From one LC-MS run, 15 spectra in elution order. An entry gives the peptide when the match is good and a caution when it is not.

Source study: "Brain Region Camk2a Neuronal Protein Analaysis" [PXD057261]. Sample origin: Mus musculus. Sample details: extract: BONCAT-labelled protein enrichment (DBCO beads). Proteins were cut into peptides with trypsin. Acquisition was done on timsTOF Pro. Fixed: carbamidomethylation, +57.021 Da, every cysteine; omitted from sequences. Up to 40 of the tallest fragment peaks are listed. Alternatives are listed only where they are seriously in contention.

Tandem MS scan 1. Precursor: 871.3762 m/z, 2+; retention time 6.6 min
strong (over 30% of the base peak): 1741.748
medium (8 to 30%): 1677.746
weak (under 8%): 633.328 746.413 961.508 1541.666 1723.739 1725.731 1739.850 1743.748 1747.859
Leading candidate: EACSDAM[Oxidation]SGAIDT[Formyl]NKK (confidence 30%); or EACSDAM[Oxidation]SGAIDTNK[Formyl]K (confidence 10%)
Precursor neutral mass: 1740.738 Da
Fragment matches under the best match: 633.328: y5, 746.413: y6, 961.508: y9, 1541.666: y14, 1741.748: precursor

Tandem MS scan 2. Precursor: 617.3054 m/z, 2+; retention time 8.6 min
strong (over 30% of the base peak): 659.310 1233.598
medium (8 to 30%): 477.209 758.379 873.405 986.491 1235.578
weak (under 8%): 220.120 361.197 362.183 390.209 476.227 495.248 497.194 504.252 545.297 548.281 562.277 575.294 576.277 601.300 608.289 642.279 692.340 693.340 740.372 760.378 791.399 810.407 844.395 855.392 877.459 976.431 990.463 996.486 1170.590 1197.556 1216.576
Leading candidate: unidentified
Precursor neutral mass: 1232.596 Da

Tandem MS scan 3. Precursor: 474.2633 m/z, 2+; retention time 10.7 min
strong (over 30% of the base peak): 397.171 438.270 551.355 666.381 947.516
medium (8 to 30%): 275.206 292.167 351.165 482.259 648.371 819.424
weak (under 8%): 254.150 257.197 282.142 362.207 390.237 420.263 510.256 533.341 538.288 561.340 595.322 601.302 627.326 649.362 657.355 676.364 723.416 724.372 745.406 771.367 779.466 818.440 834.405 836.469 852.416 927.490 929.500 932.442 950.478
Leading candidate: [Glu->pyro-Glu]-EGLDIYKK (confidence 75%)
Precursor neutral mass: 946.512 Da
Fragment matches: 275.206: y2, 438.270: y3, 551.355: y4, 666.381: y5, 779.466: y6, 390.237: y6²⁺, 282.142: b3, 397.171: b4, 510.256: b5, 257.197: y2-H2O, 420.263: y3-H2O, 533.341: y4-H2O, 648.371: y5-H2O, 254.150: a3, 482.259: a5, 947.516: precursor, 292.167: int YK

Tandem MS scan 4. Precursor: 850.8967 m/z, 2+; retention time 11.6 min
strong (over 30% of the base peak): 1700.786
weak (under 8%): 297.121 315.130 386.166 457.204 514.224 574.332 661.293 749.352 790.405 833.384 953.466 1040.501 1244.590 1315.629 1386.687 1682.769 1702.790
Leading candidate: [Formyl]-TGQAAGFSYTDANKNK (confidence 85%)
Share of listed intensity explained: 92%
Precursor neutral mass: 1699.779 Da
Fragment matches: 574.332: y5, 790.405: y7, 953.466: y8, 1040.501: y9, 1244.590: y11, 1315.629: y12, 315.130: b3, 386.166: b4, 457.204: b5, 514.224: b6, 661.293: b7, 749.352: y14-NH3²⁺, 297.121: b3-H2O, 1700.786: precursor

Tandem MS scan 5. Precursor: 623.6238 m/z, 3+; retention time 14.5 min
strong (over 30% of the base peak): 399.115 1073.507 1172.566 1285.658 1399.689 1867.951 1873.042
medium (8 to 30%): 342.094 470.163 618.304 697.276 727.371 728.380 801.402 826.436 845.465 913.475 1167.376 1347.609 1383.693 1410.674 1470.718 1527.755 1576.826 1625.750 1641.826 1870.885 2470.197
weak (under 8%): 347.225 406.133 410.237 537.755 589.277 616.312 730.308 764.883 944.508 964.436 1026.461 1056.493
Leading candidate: [Glu->pyro-Glu]-EDDGANIVCSVNHESLK (confidence 70%)
Precursor neutral mass: 1867.850 Da
Fragment matches: 347.225: y3, 727.371: y6, 826.436: y7, 913.475: y8, 1073.507: y9, 1172.566: y10, 1285.658: y11, 1399.689: y12, 1470.718: y13, 1527.755: y14, 342.094: b3, 399.115: b4, 697.276: b7, 1056.493: y9-NH3, 1625.750: y15-NH3

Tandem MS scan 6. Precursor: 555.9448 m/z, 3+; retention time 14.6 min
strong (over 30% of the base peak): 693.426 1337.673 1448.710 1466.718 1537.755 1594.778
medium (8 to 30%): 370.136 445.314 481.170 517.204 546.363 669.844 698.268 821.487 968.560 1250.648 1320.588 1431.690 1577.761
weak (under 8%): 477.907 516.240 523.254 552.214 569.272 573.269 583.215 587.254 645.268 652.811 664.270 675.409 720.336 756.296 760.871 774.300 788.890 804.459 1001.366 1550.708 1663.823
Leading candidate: AGAESD[Dehydrated]GQFQFTGIKK (confidence 80%); or AGAES[Dehydrated]DGQFQFTGIKK (confidence 5%)
Precursor neutral mass: 1664.813 Da
Fragment matches under the best match: 445.314: y4, 546.363: y5, 693.426: y6, 821.487: y7, 968.560: y8, 1250.648: y11, 1337.673: y12, 1466.718: y13, 1537.755: y14, 1594.778: y15, 698.268: b8, 675.409: y6-H2O, 804.459: y7-NH3, 1448.710: y13-H2O, 760.871: y14-NH3²⁺, 1577.761: y15-NH3, 788.890: y15-H2O²⁺, 552.214: b7-H2O, 370.136: int SD[Dehydrated]GQ

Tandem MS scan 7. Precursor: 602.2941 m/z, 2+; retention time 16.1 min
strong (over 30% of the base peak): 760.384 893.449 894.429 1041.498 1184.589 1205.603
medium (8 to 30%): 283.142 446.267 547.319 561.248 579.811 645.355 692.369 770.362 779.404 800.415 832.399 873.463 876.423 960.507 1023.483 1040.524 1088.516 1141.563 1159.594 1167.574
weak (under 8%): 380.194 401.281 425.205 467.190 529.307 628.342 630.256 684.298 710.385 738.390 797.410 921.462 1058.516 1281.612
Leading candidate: unassigned
Precursor neutral mass: 1202.574 Da

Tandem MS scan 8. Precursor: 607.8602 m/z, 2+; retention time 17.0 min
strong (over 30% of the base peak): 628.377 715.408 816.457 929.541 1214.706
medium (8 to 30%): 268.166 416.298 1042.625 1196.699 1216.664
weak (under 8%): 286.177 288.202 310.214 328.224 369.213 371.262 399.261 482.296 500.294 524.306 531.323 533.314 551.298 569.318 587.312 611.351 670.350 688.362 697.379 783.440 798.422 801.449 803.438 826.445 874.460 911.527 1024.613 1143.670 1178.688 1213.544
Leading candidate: ATILTSPDLRK (confidence 99%)
Share of listed intensity explained: 82%
Precursor neutral mass: 1213.706 Da
Specificity: one end was not made by the enzyme
Fragment matches: 416.298: y3, 531.323: y4, 628.377: y5, 715.408: y6, 816.457: y7, 929.541: y8, 1042.625: y9, 1143.670: y10, 286.177: b3, 399.261: b4, 611.351: y5-NH3, 911.527: y8-H2O, 1024.613: y9-H2O, 268.166: b3-H2O, 482.296: b5-H2O, 371.262: a4, 1214.706: precursor, 310.214: int TIL-H2O, 328.224: int TIL

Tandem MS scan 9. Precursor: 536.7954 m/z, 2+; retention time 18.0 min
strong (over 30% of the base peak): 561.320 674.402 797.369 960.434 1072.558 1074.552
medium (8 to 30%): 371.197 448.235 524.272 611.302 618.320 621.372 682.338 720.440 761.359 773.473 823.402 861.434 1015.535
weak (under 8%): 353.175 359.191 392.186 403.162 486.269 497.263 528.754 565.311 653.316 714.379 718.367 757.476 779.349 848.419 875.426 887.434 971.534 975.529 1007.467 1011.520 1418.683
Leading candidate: TD[Dehydrated]TVIILCR (confidence 40%); or TDT[Dehydrated]VIILCR (confidence 40%); or T[Dehydrated]DTVIILCR (confidence 10%)
Precursor neutral mass: 1071.576 Da
Fragment matches under the best match: 448.235: y3, 561.320: y4, 674.402: y5, 773.473: y6, 971.534: y8, 486.269: y8²⁺, 720.440: b7-H2O

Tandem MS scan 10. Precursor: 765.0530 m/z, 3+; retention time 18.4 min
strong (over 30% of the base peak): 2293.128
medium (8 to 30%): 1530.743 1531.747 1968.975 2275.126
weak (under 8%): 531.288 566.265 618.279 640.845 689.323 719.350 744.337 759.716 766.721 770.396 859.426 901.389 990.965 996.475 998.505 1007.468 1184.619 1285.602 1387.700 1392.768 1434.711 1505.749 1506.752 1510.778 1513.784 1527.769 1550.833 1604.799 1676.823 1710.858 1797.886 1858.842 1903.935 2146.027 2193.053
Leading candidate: QT[Dehydrated]IGNSCGTIGLIHAVANNQDK (confidence 75%); or QTIGNS[Dehydrated]CGTIGLIHAVANNQDK (confidence 10%)
Precursor neutral mass: 2292.137 Da
Fragment matches under the best match: 618.279: y5, 689.323: y6, 859.426: y8, 996.475: y9, 1392.768: y13, 1550.833: y15, 1710.858: y16, 1797.886: y17, 1968.975: y19, 901.389: b9, 1434.711: b14, 1505.749: b15, 1604.799: b16, 1903.935: b19, 566.265: b6-NH3, 2293.128: precursor, 1506.752: b15 13C

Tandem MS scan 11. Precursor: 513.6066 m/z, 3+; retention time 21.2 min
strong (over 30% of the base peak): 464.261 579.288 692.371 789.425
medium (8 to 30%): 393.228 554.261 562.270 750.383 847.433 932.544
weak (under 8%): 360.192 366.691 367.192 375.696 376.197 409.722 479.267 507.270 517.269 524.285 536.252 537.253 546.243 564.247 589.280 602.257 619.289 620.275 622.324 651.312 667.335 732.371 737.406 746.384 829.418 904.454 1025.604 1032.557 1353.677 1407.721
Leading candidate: LMYVKDPLDAFAR (confidence 75%)
Precursor neutral mass: 1537.798 Da
Fragment matches: 393.228: y3, 464.261: y4, 579.288: y5, 692.371: y6, 789.425: y7, 904.454: y8, 1032.557: y9, 507.270: b4, 750.383: b6, 375.696: b6²⁺, 847.433: b7, 376.197: y3-NH3, 562.270: y5-NH3, 1407.721: y12-H2O, 732.371: b6-H2O, 366.691: b6-H2O²⁺, 829.418: b7-H2O, 479.267: a4

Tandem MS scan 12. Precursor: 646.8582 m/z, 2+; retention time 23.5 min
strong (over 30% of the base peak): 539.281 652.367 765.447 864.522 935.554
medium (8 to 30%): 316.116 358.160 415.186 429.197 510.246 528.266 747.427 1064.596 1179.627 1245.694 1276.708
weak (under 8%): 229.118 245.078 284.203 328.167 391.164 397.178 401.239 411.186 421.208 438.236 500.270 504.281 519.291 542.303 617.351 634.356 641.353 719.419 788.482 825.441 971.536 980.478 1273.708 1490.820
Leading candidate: IDEAVLITW[Trp->Kynurenin]TK (confidence 90%)
Share of listed intensity explained: 76%
Precursor neutral mass: 1291.702 Da
Fragment matches: 438.236: y3, 539.281: y4, 652.367: y5, 765.447: y6, 864.522: y7, 935.554: y8, 1064.596: y9, 1179.627: y10, 229.118: b2, 358.160: b3, 429.197: b4, 528.266: b5, 641.353: b6, 421.208: y3-NH3, 634.356: y5-H2O, 411.186: b4-H2O, 500.270: a5, 245.078: int DE, 316.116: int DEA

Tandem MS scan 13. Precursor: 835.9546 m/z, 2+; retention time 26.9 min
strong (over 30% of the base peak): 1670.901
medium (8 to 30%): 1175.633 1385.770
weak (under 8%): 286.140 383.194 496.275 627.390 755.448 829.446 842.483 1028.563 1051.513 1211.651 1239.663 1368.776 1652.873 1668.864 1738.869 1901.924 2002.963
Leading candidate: [Formyl]-GSIPIFWSQRPNLK (confidence 80%)
Precursor neutral mass: 1669.895 Da
Fragment matches: 627.390: y5, 755.448: y6, 842.483: y7, 1028.563: y8, 1175.633: y9, 1385.770: y11, 286.140: b3, 383.194: b4, 496.275: b5, 1670.901: precursor

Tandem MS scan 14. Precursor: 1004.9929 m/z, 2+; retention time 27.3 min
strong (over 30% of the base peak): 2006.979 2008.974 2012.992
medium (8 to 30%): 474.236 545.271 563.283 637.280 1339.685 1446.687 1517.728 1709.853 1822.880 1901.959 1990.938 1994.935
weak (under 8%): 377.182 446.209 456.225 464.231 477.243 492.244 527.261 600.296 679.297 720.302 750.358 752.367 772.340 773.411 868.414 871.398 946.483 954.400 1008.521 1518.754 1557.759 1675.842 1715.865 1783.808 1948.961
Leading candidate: SVSAFAP[Oxidation]ICNPVLCSWGK (confidence 35%)
Precursor neutral mass: 2007.971 Da
Fragment matches: 477.243: y4, 637.280: y5, 750.358: y6, 946.483: y8, 1446.687: y12, 1517.728: y13, 868.414: y15²⁺, 1822.880: y16, 492.244: b5, 563.283: b6, 474.236: b5-H2O, 545.271: b6-H2O, 2008.974: precursor, 377.182: int SAFA

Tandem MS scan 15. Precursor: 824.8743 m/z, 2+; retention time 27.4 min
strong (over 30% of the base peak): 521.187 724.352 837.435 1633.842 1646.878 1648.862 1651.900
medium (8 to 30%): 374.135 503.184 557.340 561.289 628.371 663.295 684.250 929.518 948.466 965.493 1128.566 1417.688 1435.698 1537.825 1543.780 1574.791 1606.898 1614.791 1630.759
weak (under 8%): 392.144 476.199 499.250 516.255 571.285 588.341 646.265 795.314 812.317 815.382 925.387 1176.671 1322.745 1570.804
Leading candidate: [Formyl]-FTDEYQLYEDIGK (confidence 85%)
Share of listed intensity explained: 33%
Precursor neutral mass: 1647.734 Da
Fragment matches: 561.289: y5, 724.352: y6, 837.435: y7, 965.493: y8, 1128.566: y9, 392.144: b3, 521.187: b4, 684.250: b5, 812.317: b6, 925.387: b7, 948.466: y8-NH3, 374.135: b3-H2O, 503.184: b4-H2O